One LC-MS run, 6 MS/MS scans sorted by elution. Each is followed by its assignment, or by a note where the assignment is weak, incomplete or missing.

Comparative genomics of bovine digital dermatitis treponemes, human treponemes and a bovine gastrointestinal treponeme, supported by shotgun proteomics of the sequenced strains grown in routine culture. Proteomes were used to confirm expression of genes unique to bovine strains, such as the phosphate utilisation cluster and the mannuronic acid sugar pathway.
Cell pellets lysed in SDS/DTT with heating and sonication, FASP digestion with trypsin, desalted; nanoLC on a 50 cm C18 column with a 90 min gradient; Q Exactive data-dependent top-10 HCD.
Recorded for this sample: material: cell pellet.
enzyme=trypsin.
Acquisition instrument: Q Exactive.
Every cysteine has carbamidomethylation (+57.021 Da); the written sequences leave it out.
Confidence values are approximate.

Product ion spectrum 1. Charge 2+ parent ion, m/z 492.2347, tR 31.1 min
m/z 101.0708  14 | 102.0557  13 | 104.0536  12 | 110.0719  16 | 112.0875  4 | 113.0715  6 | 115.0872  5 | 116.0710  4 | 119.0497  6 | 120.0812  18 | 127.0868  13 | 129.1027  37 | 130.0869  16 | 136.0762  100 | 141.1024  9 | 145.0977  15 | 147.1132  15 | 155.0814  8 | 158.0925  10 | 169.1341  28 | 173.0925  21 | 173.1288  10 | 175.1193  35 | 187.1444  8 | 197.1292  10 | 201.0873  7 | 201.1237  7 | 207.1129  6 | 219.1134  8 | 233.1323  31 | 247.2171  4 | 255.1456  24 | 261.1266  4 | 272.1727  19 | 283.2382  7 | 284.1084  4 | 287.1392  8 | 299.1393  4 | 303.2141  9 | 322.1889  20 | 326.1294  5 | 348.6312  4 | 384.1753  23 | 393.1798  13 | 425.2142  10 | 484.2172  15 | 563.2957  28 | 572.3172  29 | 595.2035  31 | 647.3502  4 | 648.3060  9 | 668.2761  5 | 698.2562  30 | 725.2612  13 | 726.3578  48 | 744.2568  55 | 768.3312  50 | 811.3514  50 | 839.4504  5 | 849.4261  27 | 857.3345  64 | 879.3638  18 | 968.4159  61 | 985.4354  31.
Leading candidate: TAYPNDFR, 0.99
Elemental formula: C44H62N12O14; Monoisotopic mass: 982.4508 Da; Share of listed intensity explained: 20%; Bond coverage: 4 of 7; Source protein: DUF1343 domain-containing protein (HMPREF9195_02020, A0AA87NNL0)
Marked peaks: 136.0762 imm(Y), 175.1193 y1, 173.0925 b2, 322.1889 y2, 120.0812 imm(F), 145.0977 a2, 158.0925 y1-NH3, 648.3060 y5, 155.0814 b2-H2O, 112.0875 imm(R-NH3)

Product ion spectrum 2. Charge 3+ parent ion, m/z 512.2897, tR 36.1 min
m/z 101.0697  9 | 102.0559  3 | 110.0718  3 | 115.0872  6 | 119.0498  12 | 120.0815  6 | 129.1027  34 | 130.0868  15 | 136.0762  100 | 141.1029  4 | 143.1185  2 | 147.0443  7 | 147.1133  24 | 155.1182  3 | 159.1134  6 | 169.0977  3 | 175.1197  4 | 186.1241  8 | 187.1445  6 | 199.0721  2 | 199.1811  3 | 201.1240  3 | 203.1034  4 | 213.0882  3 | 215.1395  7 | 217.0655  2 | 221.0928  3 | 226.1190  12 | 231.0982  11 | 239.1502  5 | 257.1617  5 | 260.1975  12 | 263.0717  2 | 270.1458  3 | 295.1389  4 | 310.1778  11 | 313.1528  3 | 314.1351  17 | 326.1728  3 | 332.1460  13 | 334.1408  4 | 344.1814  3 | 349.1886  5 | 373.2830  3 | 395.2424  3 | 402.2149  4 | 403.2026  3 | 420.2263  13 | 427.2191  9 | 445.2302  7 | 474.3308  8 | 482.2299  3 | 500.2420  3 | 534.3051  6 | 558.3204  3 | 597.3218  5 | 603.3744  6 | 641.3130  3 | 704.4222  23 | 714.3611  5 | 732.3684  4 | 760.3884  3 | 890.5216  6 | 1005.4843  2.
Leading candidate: YGKAPQSVTETLIK, 0.99
Elemental formula: C69H115N17O22; Monoisotopic mass: 1533.8403 Da; Share of listed intensity explained: 77%; Bond coverage: 11 of 13; Source protein: Elongation factor G (fusA, A0AA87NRK8)
Marked peaks: 136.0762 imm(Y), 129.1027 y1-H2O, 147.1133 y1, 704.4222 y6, 314.1351 int TET-H2O, 130.0868 y1-NH3, 420.2263 b4, 332.1460 int TET, 226.1190 int PQ, 260.1975 y2, 231.0982 int TE, 101.0697 imm(Q), 186.1241 int GK, 474.3308 y4, 445.2302 int TETL, 215.1395 int TL, 187.1445 y3++, 890.5216 y8, 603.3744 y5, 714.3611 b7-H2O, 349.1886 b3, 257.1617 int GKA, 203.1034 int TE-CO, 732.3684 b7, 402.2149 b4-H2O, 141.1029 int AP-CO, 295.1389 int PQS-H2O, 373.2830 y3, 326.1728 int ETL-H2O, 403.2026 b4-NH3, 558.3204 y10++, 102.0559 imm(E), 313.1528 int PQS, 201.1240 int VT, 213.0882 int TE-H2O, 169.0977 int AP, 344.1814 int ETL, 221.0928 b2

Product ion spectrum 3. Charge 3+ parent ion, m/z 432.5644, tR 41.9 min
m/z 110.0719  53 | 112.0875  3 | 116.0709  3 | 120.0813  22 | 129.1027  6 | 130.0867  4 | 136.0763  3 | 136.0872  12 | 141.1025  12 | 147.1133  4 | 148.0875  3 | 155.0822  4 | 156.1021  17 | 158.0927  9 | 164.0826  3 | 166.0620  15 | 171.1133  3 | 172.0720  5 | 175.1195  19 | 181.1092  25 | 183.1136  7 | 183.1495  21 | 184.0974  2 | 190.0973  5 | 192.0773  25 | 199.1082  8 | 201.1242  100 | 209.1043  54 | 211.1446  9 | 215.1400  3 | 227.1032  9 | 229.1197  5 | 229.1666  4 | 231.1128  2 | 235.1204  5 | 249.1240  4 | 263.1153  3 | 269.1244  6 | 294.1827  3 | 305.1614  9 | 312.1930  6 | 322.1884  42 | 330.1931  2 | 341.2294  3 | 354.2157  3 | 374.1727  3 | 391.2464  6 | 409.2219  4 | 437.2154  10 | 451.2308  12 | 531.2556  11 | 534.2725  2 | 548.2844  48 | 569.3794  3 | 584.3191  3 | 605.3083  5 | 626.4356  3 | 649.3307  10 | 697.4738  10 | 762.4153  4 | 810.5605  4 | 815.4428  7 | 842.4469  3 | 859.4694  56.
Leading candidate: DIAHPITPEFR, 0.99
Elemental formula: C59H90N16O17; Monoisotopic mass: 1294.6670 Da; Share of listed intensity explained: 74%; Bond coverage: 8 of 10; Source protein: Putative septation protein SpoVG (spoVG, A0AA87TER2)
Marked peaks: 201.1242 a2, 859.4694 y7, 209.1043 int AH, 110.0719 imm(H), 548.2844 y4, 322.1884 y2, 181.1092 int AH-CO, 120.0813 imm(F), 183.1495 int PI-CO, 175.1195 y1, 451.2308 y3, 531.2556 y4-NH3, 649.3307 y5, 437.2154 b4, 158.0927 y1-NH3, 305.1614 y2-NH3, 227.1032 int PE, 211.1446 int PI, 199.1082 int TP, 312.1930 int PIT, 229.1197 b2, 235.1204 int HP, 409.2219 a4, 762.4153 y6, 112.0875 imm(R-NH3), 171.1133 int TP-CO, 215.1400 int IT, 374.1727 int PEF, 842.4469 y7-NH3, 294.1827 int PIT-H2O, 534.2725 b5

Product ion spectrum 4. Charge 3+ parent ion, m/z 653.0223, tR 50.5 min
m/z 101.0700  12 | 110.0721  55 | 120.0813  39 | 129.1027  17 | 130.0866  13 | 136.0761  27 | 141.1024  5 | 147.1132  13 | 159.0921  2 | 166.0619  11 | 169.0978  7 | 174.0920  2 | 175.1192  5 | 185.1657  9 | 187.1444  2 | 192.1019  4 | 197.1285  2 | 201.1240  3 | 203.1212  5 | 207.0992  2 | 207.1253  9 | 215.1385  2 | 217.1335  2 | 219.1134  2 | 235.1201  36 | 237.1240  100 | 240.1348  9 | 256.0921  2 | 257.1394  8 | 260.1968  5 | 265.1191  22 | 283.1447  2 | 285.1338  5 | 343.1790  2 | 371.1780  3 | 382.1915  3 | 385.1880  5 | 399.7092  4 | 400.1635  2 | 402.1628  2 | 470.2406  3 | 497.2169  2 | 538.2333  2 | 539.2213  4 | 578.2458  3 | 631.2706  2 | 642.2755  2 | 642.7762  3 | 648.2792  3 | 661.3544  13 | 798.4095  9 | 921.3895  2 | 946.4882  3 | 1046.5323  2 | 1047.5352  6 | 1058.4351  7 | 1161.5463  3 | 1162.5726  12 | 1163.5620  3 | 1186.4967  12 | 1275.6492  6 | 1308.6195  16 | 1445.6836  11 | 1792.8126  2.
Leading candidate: IVPAAMVIDTTDENALRK, 0.90
Elemental formula: C84H145N23O28S; Monoisotopic mass: 1956.0350 Da; Share of listed intensity explained: 13%; Bond coverage: 5 of 17; Source protein: Trk system potassium uptake protein TrkA (HMPREF9195_02003, A0AA87NKG9)
Marked peaks: 129.1027 y1-H2O, 147.1132 y1, 130.0866 y1-NH3, 1162.5726 y10, 185.1657 a2, 1047.5352 y9, 1275.6492 y11, 946.4882 y8

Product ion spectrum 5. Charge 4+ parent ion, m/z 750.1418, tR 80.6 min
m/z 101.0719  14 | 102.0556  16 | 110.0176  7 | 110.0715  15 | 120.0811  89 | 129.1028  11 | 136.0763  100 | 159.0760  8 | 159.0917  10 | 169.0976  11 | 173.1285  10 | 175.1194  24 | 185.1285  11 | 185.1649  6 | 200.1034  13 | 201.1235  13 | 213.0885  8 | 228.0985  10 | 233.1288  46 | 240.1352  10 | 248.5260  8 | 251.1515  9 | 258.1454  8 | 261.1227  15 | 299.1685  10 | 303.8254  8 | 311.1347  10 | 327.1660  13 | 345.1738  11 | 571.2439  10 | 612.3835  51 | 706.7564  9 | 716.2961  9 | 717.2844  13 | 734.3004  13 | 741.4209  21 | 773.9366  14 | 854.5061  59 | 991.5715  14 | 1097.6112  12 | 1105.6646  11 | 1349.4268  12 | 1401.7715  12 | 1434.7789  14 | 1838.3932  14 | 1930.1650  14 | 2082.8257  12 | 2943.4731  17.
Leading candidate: QAQADGYPYISGTVIAEELHLEPIQVR, 0.90
Elemental formula: C134H209N35O43; Monoisotopic mass: 2996.5244 Da; Share of listed intensity explained: 61%; Bond coverage: 9 of 26; Source protein: Redox-sensing transcriptional repressor Rex (rex, A0AA87TDX8)
Marked peaks: 136.0763 imm(Y), 854.5061 y7, 612.3835 y5, 233.1288 int YP-CO, 175.1194 y1, 741.4209 y6, 102.0556 imm(E), 110.0715 imm(H), 261.1227 int YP, 773.9366 y13++, 101.0719 a1, 991.5715 y8, 201.1235 int IS, 734.3004 b7, 200.1034 b2, 717.2844 b7-NH3, 185.1285 int IA, 311.1347 b3-NH3, 571.2439 b6, 173.1285 int IS-CO, 240.1352 int ISG-H2O, 716.2961 b7-H2O, 251.1515 int LH, 159.0760 int GT, 258.1454 int ISG

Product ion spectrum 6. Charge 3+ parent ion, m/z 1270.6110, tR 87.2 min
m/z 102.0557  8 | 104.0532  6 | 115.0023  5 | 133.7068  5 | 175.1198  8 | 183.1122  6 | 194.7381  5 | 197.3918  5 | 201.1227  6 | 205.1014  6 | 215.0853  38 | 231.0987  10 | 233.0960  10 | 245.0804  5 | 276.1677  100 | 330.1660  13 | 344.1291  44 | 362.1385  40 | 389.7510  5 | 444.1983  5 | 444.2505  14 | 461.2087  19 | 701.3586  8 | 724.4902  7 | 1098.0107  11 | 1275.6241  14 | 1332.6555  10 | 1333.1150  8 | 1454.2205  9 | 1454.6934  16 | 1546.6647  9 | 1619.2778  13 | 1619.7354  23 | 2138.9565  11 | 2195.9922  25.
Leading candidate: MTEVLSQDEIDQLLTAISSGDTEAEEFRPVNDTR, 0.60
Marked peaks: 276.1677 y2, 344.1291 b3-H2O, 362.1385 b3, 215.0853 b2-H2O, 461.2087 b4, 330.1660 int TEV, 1098.0107 y20++, 233.0960 b2, 231.0987 int TE, 1332.6555 y24++, 175.1198 y1, 701.3586 y6, 102.0557 imm(E), 104.0532 imm(M), 205.1014 a2, 201.1227 int LS, 183.1122 int LS-H2O